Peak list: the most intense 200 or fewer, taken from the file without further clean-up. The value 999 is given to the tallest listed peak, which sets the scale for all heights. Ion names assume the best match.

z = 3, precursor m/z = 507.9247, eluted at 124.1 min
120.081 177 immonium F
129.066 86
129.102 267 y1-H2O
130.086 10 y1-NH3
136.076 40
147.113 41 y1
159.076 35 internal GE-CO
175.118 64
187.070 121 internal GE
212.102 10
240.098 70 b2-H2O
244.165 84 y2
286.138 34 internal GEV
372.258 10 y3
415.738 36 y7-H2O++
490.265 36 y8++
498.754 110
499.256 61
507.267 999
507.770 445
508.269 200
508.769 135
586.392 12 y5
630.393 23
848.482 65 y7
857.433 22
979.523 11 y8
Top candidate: EQGEVMDFTLKPK (near certain)
Explained intensity: 31%
Cleavages seen: 6 of 12
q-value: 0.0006
Residues the ladder does not order: E1-V5, D7-F8, T9-L10

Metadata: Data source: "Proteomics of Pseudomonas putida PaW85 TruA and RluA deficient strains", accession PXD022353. organism=Pseudomonas putida KT2440. Sample conditions: strain: PaW85 (KT2440 isogenic); material: whole cells; genotype: rluA deletion; medium: M9 glucose + casamino acids; time: mid-log phase. Protease: trypsin. Data acquired on LTQ Orbitrap XL.